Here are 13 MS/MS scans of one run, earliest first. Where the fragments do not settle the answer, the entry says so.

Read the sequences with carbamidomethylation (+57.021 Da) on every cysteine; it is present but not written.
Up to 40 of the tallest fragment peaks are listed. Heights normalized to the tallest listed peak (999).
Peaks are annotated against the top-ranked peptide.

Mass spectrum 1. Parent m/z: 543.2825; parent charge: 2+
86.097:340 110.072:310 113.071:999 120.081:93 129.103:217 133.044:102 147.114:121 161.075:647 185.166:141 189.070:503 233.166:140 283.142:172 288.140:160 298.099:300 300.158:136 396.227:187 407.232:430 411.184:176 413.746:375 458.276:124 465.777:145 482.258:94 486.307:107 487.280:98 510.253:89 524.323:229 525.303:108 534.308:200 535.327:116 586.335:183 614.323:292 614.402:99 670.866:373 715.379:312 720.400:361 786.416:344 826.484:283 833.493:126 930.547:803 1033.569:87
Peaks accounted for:
- y4, 458.276
- y5, 586.335
- y6, 715.379
- y7, 786.416
- b3, 300.158
- Imm-L/I, 86.097
Likeliest peptide: ADLAEQSPVR
Posterior probability: 90%
Mods: none; Intensity explained: 14%; Observed mass: 1084.550 Da; Order not shown by the fragments: A1-L3, S7-R10
Probable co-eluting peptide: GMVLCHPGQIKPYK (3+), giving y1 147.114, b2 189.070, b3 288.140, y3 407.232, y4 535.327, y7 833.493, y8 930.547

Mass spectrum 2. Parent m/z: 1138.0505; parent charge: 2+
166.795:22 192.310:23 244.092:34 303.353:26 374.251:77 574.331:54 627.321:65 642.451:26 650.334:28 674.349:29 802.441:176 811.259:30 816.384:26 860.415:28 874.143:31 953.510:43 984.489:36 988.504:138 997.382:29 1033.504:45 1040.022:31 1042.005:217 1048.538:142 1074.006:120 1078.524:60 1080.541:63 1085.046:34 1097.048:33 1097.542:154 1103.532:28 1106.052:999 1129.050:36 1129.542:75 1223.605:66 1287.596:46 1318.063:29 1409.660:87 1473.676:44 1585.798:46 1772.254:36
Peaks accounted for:
- y3, 374.251
- y5, 574.331
- y7, 802.441
- y9, 988.504
- y10, 1103.532
- y19²⁺, 1080.541
- b2, 244.092
- b5, 627.321
- b11, 1287.596
- y12-H2O²⁺, 650.334
- y15-NH3²⁺, 816.384
- y19-CH4SO²⁺, 1048.538
- b11-CH4SO, 1223.605
- b13-CH4SO, 1409.660
- precursor-CH4SO²⁺, 1106.052
- precursor-H2O²⁺, 1129.050
- precursor-NH3²⁺, 1129.542
Likeliest peptide: DQQVRPSM[+15.9949]ITDADVEAEARK
Posterior probability: 90%
Mods: oxidation on M8; Intensity explained: 65%; Observed mass: 2274.086 Da; Order not shown by the fragments: Q3-R5, P6-T10, A12-D13, V14-E15, A16-E17, A18-K20

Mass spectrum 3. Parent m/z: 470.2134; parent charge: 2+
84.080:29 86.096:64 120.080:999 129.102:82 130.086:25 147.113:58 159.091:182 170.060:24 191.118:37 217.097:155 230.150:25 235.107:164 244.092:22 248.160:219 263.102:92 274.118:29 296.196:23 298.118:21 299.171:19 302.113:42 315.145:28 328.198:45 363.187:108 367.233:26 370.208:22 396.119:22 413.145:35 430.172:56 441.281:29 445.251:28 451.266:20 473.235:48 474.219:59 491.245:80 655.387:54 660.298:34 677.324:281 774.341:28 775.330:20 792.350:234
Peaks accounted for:
- y1, 147.113
- y2, 248.160
- y3, 363.187
- y4, 491.245
- y5, 677.324
- y6, 792.350
- b2, 263.102
- y1-H2O, 129.102
- y1-NH3, 130.086
- y2-H2O, 230.150
- y4-H2O, 473.235
- y4-NH3, 474.219
- y5-NH3, 660.298
- y6-H2O, 774.341
- y6-NH3, 775.330
- a2, 235.107
- internal QD, 244.092
- internal DW-CO, 274.118
- internal DW, 302.113
- internal WQ, 315.145
- internal DWQ, 430.172
- Imm-K-NH3, 84.080
- Imm-F, 120.080
- Imm-W, 159.091
Likeliest peptide: FDWQDTK
Posterior probability: 99%
Mods: none; Intensity explained: 83%; Observed mass: 938.412 Da; Order not shown by the fragments: none

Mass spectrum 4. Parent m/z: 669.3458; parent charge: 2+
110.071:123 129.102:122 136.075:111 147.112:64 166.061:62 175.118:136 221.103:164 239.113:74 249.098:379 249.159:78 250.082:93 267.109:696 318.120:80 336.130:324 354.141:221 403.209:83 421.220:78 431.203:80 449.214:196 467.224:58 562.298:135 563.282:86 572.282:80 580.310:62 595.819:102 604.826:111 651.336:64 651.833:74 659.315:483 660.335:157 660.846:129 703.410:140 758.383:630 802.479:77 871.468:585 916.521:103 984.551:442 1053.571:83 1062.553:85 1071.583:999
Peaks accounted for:
- y1, 175.118
- y4, 572.282
- y5, 659.315
- y6, 758.383
- y7, 871.468
- y8, 984.551
- y9, 1071.583
- y10²⁺, 604.826
- b2, 267.109
- b3, 354.141
- b4, 467.224
- b5, 580.310
- y9-H2O, 1053.571
- y10-H2O²⁺, 595.819
- b2-H2O, 249.098
- b3-H2O, 336.130
- b4-H2O, 449.214
- b5-H2O, 562.298
- a2, 239.113
- precursor-H2O²⁺, 660.335
- Imm-H, 110.071
- Imm-Y, 136.075
Likeliest peptide: EHSLLVSAYYR
Posterior probability: 99%
Mods: none; Intensity explained: 79%; Observed mass: 1336.677 Da; Order not shown by the fragments: A8-Y10

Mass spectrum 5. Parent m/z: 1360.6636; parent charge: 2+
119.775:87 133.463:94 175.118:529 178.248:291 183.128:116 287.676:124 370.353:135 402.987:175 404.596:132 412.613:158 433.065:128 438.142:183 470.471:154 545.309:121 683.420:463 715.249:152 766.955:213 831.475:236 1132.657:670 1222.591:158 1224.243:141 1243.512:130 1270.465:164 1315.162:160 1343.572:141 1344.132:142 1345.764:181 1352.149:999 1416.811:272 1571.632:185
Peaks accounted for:
- y1, 175.118
- y6, 683.420
- y15²⁺, 766.955
- y16²⁺, 831.475
- b3, 438.142
- b5, 715.249
- b14, 1571.632
- y10-NH3, 1132.657
- y13-NH3, 1345.764
- y14-NH3, 1416.811
- b10-NH3, 1270.465
- precursor-NH3²⁺, 1352.149
Likeliest peptide: YNCYNQSEEVAGGVPVNRPNVVVR
Posterior probability: 90%
Mods: only the fixed ones; Intensity explained: 62%; Observed mass: 2719.313 Da; Order not shown by the fragments: Y1-C3, Y4-N5, Q6-E8, V10-V14, P15-R18, P19-V23

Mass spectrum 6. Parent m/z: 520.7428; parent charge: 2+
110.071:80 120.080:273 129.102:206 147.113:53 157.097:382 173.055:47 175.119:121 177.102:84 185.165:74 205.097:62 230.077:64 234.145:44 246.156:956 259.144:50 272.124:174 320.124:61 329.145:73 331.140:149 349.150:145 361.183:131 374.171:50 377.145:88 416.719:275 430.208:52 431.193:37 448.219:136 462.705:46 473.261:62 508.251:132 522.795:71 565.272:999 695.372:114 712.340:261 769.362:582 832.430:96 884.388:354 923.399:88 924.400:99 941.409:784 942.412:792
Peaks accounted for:
- y1, 175.119
- y2, 246.156
- y3, 361.183
- y4, 508.251
- y5, 565.272
- y6, 712.340
- y7, 769.362
- y8, 884.388
- y9, 941.409
- b2, 157.097
- b3, 272.124
- b4, 329.145
- y9-H2O, 923.399
- a2, 129.102
- internal GD, 173.055
- internal GF-CO, 177.102
- internal GF, 205.097
- internal GDG, 230.077
- internal DGF, 320.124
- internal GDGF, 377.145
- Imm-F, 120.080
- y9-H2O isotope, 924.400
- y9 isotope, 942.412
Likeliest peptide: VGDGFGFDAR
Posterior probability: 99%
Mods: none; Intensity explained: 82%; Observed mass: 1039.471 Da; Order not shown by the fragments: none

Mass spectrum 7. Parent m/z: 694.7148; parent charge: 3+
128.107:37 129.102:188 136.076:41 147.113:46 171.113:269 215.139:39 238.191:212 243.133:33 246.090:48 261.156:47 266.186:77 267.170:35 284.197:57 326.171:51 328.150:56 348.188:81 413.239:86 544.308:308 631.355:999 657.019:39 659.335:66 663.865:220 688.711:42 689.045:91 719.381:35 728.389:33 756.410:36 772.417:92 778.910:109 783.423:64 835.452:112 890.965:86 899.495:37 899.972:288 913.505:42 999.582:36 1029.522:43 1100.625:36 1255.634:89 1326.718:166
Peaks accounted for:
- y1, 147.113
- y7, 899.495
- b8, 913.505
- y1-H2O, 129.102
- y14-H2O²⁺, 783.423
- precursor-H2O³⁺, 688.711
- precursor-NH3³⁺, 689.045
- Imm-Y, 136.076
Likeliest peptide: RIQTALTEAAQYYANLKK
Posterior probability: 60%
Next best: other [40%]
Observed mass: 2081.123 Da

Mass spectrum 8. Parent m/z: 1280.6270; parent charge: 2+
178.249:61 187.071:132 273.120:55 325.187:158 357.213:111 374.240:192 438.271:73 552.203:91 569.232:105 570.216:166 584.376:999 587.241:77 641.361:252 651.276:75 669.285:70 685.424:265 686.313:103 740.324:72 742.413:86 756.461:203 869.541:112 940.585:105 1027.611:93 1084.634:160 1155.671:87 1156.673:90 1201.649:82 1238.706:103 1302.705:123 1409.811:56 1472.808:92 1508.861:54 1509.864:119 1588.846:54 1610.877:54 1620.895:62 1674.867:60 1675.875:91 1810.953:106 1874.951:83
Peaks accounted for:
- y3, 374.240
- y5, 584.376
- y6, 685.424
- y7, 756.461
- y8, 869.541
- y9, 940.585
- y10, 1027.611
- y11, 1084.634
- y12, 1155.671
- y13, 1302.705
- y15, 1472.808
- y17, 1674.867
- y19, 1874.951
- b3, 273.120
- b7, 587.241
- b8, 686.313
- y3-NH3, 357.213
- y13-CH4SO, 1238.706
- y17-CH4SO, 1610.877
- y19-CH4SO, 1810.953
- b7-H2O, 569.232
- b7-NH3, 570.216
- b8-NH3, 669.285
- b9-NH3, 740.324
- internal GE, 187.071
- internal PIN, 325.187
- internal PINL, 438.271
- y12 isotope, 1156.673
- y17 isotope, 1675.875
Likeliest peptide: SNAGEGAVAESDGIM[+15.9949]AGSALATPINLK
Posterior probability: 99%
Mods: oxidation on M15; Intensity explained: 81%; Observed mass: 2559.239 Da; Order not shown by the fragments: S1-A3, G4-A7, A9-E10, S11-D12, G13-I14, P23-I24, N25-K27

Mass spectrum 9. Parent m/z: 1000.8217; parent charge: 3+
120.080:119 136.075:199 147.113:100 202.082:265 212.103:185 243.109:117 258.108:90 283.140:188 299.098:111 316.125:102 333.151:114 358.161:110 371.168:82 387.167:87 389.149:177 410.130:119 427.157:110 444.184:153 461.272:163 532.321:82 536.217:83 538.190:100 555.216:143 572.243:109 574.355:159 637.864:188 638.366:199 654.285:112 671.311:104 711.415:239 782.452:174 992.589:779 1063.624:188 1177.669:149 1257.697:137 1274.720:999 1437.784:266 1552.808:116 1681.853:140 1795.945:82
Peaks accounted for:
- y1, 147.113
- y4, 461.272
- y5, 574.355
- y6, 711.415
- y7, 782.452
- y9, 992.589
- y10, 1063.624
- y10²⁺, 532.321
- y11, 1177.669
- y12, 1274.720
- y12²⁺, 637.864
- y13, 1437.784
- y14, 1552.808
- y15, 1681.853
- b2, 202.082
- b3, 316.125
- b4, 444.184
- b5, 572.243
- b6, 671.311
- y12-NH3, 1257.697
- b3-NH3, 299.098
- b4-NH3, 427.157
- b5-NH3, 555.216
- b6-NH3, 654.285
- internal PN, 212.103
- internal NQ, 243.109
- internal EQ, 258.108
- internal PNA, 283.140
- internal LED, 358.161
- internal NQQ, 371.168
- internal MEQ, 389.149
- internal MEQF, 536.217
- Imm-F, 120.080
- Imm-Y, 136.075
- y12²⁺ isotope, 638.366
Likeliest peptide: SNNQQVMEQFLEDYPNAPLAHINSIK
Posterior probability: 99%
Mods: none; Intensity explained: 93%; Observed mass: 2999.443 Da; Order not shown by the fragments: S1-N2, M7-L11, P18-L19, N23-I25

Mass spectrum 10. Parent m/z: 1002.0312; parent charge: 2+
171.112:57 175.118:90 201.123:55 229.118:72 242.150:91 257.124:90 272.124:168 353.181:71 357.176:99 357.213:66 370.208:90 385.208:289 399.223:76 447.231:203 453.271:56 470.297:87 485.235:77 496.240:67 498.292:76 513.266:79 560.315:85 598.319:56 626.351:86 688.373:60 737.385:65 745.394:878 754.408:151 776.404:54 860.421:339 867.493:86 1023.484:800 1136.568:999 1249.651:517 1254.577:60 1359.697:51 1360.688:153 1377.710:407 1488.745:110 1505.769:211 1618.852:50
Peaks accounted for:
- y1, 175.118
- y4, 447.231
- y5, 560.315
- y7, 688.373
- y8, 745.394
- y9, 860.421
- y10, 1023.484
- y11, 1136.568
- y12, 1249.651
- y13, 1377.710
- y14, 1505.769
- y15, 1618.852
- b2, 171.112
- b4, 385.208
- b5, 498.292
- b6, 626.351
- b7, 754.408
- b8, 867.493
- y13-H2O, 1359.697
- y13-NH3, 1360.688
- y14-NH3, 1488.745
- b7-NH3, 737.385
- a4, 357.213
- a5, 470.297
- internal DL-CO, 201.123
- internal DL, 229.118
- internal LQ, 242.150
- internal QQ, 257.124
- internal GVD, 272.124
- internal DLQ, 357.176
- internal LQQ, 370.208
- internal DLQQ, 485.235
Likeliest peptide: IGVDLQQIIYDGGAIGSQR
Posterior probability: 99%
Mods: none; Intensity explained: 93%; Observed mass: 2002.048 Da; Order not shown by the fragments: I1-G2, V3-D4, G13-A14, G16-Q18

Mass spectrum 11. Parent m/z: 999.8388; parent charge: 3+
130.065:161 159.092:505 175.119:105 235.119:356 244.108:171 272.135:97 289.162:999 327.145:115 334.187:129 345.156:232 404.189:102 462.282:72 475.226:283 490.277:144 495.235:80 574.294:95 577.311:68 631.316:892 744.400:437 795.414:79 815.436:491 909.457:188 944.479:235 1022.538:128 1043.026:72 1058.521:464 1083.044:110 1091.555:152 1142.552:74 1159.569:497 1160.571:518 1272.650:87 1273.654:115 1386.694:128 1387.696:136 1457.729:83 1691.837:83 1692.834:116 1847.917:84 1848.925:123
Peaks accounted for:
- y1, 175.119
- y2, 289.162
- y3, 404.189
- y4, 475.226
- y5, 574.294
- y6, 631.316
- y7, 744.400
- y8, 815.436
- y9, 944.479
- y10, 1058.521
- y11, 1159.569
- y12, 1272.650
- y13, 1386.694
- y14, 1457.729
- y16, 1691.837
- y18, 1847.917
- b2, 244.108
- b3, 345.156
- y2-NH3, 272.135
- y11-NH3, 1142.552
- b3-H2O, 327.145
- internal PH, 235.119
- internal VPH, 334.187
- internal PHVGV, 490.277
- internal PHVGVS, 577.311
- Imm-W, 159.092
- y11 isotope, 1160.571
- y12 isotope, 1273.654
- y13 isotope, 1387.696
- y16 isotope, 1692.834
- y18 isotope, 1848.925
Likeliest peptide: WGTWSVVPHVGVSFANLTNEAIGVADNR picked at isotope +1
Posterior probability: 90%
Mods: none; Intensity explained: 88%; Observed mass: 2996.495 Da (M+1 peak); Order not shown by the fragments: W1-G2, W4-V10, G11-V12, S13-F14

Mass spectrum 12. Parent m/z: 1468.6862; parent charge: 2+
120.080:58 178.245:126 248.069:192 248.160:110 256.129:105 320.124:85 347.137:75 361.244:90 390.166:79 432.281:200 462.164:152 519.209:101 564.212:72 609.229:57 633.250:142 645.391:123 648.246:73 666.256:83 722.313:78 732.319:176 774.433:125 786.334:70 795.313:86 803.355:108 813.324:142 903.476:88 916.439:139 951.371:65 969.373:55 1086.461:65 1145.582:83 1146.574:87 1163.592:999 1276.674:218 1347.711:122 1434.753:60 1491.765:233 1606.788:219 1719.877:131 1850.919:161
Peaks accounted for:
- y2, 248.160
- y3, 361.244
- y4, 432.281
- y6, 645.391
- y7, 774.433
- y8, 903.476
- y10, 1163.592
- y11, 1276.674
- y12, 1347.711
- y13, 1434.753
- y14, 1491.765
- y15, 1606.788
- y16, 1719.877
- y17, 1850.919
- b2, 248.069
- b3, 347.137
- b4, 462.164
- b5, 609.229
- b6, 666.256
- b7, 813.324
- b10, 1086.461
- y10-H2O, 1145.582
- y10-NH3, 1146.574
- b6-H2O, 648.246
- b7-H2O, 795.313
- b9-H2O, 969.373
- internal DFG, 320.124
- internal PYE, 390.166
- internal PYEE, 519.209
- internal PYEEN, 633.250
- internal PYEENV, 732.319
- Imm-F, 120.080
Likeliest peptide: SCVDFGFSSVMIDGSALPYEENVALTK
Posterior probability: 99%
Mods: only the fixed ones; Intensity explained: 86%; Observed mass: 2935.358 Da; Order not shown by the fragments: S1-C2, S8-V10, P18-Y19, N22-V23, T26-K27

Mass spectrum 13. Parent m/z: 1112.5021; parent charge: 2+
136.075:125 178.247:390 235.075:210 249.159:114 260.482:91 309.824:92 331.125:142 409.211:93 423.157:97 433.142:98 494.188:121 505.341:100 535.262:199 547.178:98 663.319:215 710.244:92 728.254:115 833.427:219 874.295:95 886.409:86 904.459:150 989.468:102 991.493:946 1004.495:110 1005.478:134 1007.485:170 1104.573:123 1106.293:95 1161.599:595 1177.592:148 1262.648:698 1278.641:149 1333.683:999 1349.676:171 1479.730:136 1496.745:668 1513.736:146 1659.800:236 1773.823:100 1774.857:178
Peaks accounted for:
- y4, 535.262
- y5, 663.319
- y7, 833.427
- y8, 904.459
- y9, 991.493
- y10, 1104.573
- y11, 1161.599
- y12, 1262.648
- y13, 1333.683
- y14, 1496.745
- y15, 1659.800
- b2, 235.075
- b6, 728.254
- y14-NH3, 1479.730
- b4-H2O, 433.142
- b5-H2O, 547.178
- b6-H2O, 710.244
- b7-NH3, 874.295
- internal SEN, 331.125
- internal SENY, 494.188
- Imm-Y, 136.075
Likeliest peptide: SM[+15.9949]SENYYATGLSAGIQSSWR
Posterior probability: 50%
Next best: SM[+15.9949]SENYYATGISAGIQSSWR [50%]
These differ only by I and L, which have the same mass.
Observed mass: 2222.990 Da

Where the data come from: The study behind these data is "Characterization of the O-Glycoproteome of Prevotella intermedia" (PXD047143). The sample originates from Prevotella intermedia ATCC 25611 = DSM 20706. Sample conditions: strain: ATCC 25611. Peptides were produced with trypsin as the protease. Acquisition instrument: Orbitrap Fusion Lumos.